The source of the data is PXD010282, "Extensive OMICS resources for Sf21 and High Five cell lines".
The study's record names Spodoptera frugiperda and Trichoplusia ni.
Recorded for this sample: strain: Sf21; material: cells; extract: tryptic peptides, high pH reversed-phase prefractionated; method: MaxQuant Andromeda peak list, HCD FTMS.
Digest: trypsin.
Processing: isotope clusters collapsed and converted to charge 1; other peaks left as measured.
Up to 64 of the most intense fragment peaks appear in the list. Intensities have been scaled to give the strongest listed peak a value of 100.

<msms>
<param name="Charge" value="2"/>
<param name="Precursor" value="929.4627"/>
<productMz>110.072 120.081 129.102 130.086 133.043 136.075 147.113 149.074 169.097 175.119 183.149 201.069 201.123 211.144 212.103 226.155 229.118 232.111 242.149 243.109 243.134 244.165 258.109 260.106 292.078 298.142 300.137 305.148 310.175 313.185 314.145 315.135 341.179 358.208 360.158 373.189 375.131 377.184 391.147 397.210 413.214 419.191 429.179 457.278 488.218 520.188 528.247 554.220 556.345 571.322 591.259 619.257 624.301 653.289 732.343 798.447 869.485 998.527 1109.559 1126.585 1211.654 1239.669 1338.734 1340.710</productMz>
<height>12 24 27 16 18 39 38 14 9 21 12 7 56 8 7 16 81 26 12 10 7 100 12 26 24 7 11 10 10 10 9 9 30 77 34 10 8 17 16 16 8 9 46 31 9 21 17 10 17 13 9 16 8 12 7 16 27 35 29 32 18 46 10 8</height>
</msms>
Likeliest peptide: DLMC[+57.0215]VLQEANQVVNPK - 99%
Mods: carbamidomethylation on C4; Molecular formula: C78H132N22O26S2; Calculated monoisotopic mass: 1856.9125 Da; Precursor mass error: -0.9 ppm; Matched intensity: 71%; Bond coverage: 13 of 15; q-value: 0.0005; Neutral mass: 1856.911 Da; Order not shown by the fragments: D1-L2, N10-Q11
Peaks accounted for: [(147.113, "y1"), (244.165, "y2"), (358.208, "y3"), (457.278, "y4"), (556.345, "y5"), (798.447, "y7"), (869.485, "y8"), (998.527, "y9"), (1126.585, "y10"), (1239.669, "y11"), (1338.734, "y12"), (229.118, "b2"), (360.158, "b3"), (520.188, "b4"), (619.257, "b5"), (732.343, "b6"), (129.102, "y1-H2O"), (130.086, "y1-NH3"), (226.155, "y2-H2O"), (341.179, "y3-NH3"), (1109.559, "y10-NH3"), (201.123, "a2"), (591.259, "a5"), (212.103, "int. NP"), (232.111, "int. C[+57.0215]V-CO"), (242.149, "int. LQ"), (243.109, "int. NQ"), (258.109, "int. QE"), (260.106, "int. C[+57.0215]V"), (292.078, "int. MC[+57.0215]"), (313.185, "int. VVN"), (314.145, "int. ANQ"), (373.189, "int. C[+57.0215]VL"), (391.147, "int. MC[+57.0215]V"), (413.214, "int. ANQV"), (133.043, "Imm-C(cam)")]